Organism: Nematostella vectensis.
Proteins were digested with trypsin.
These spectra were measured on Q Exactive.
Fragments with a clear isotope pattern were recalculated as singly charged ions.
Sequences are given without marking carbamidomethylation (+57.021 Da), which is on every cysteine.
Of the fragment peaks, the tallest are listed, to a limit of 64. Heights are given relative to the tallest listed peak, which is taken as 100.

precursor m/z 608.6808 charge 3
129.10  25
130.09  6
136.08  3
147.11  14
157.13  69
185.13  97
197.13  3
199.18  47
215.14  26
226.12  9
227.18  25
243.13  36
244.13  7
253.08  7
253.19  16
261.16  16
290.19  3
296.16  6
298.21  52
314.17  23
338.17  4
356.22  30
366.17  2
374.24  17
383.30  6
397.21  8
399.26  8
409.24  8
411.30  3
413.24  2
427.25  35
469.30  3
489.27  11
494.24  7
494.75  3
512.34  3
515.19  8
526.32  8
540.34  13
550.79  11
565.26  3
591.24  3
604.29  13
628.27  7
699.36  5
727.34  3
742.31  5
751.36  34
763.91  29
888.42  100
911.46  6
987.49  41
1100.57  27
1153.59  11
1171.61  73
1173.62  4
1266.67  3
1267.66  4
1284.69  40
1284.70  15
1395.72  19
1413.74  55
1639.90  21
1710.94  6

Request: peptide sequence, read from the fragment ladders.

Precursor (3+) at m/z 608.6808: neutral mass 1823.021 Da.

y series, reading in from the C-terminus, initial value water plus a proton (19.018):
y1 147.11: +128.09 = K
y2 261.16: +114.05 = N
y3 374.24: +113.08 = L/I
y4 489.27: +115.03 = D
y5 604.29: +115.02 = D
y6 751.36: +147.07 = F
y7 888.42: +137.06 = H
y8 987.49: +99.07 = V
y9 1100.57: +113.08 = L/I
y10 1171.61: +71.04 = A
y11 1284.69: +113.08 = L/I
y12 1413.74: +129.05 = E
y14 1639.90: +226.16 = possibly L/I + L/I
y15 1710.94: +71.04 = A
Last y ion to MH+: 113.09 = L/I

b series, read from the N-terminus, starting from a proton (1.007):
b2 185.13: +184.12 = a gap consistent with A + L/I
b3 298.21: +113.08 = L/I
b4 411.30: +113.09 = L/I
b5 540.34: +129.04 = E

Peptide match LALLEIALVHFDDLNK; calc. mass 1823.019 Da. The masses do not tell L from I, so that choice is not read from the ladders.

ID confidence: confident, 99%
Peak assignments:
m/z 129.10: y1-H2O
m/z 130.09: y1-NH3
m/z 147.11: y1
m/z 157.13: a2
m/z 185.13: b2
m/z 199.18: internal LL-CO
m/z 215.14: internal LE-CO
m/z 227.18: internal LL
m/z 243.13: internal LE
m/z 244.13: y2-NH3
m/z 261.16: y2
m/z 296.16: internal EIA-H2O
m/z 298.21: b3
m/z 314.17: internal EIA
m/z 356.22: internal LLE
m/z 374.24: y3
m/z 383.30: a4
m/z 411.30: b4
m/z 427.25: internal ALLE
m/z 469.30: internal LLEI
m/z 489.27: y4
m/z 512.34: a5
m/z 515.19: internal HFDD
m/z 540.34: b5
m/z 550.79: y9^2
m/z 604.29: y5
m/z 751.36: y6
m/z 763.91: y13^2
m/z 888.42: y7
m/z 987.49: y8
m/z 1100.57: y9
m/z 1153.59: y10-H2O
m/z 1171.61: y10
m/z 1266.67: y11-H2O
m/z 1267.66: y11-NH3
m/z 1284.69: y11
m/z 1395.72: y12-H2O
m/z 1413.74: y12
m/z 1639.90: y14
m/z 1710.94: y15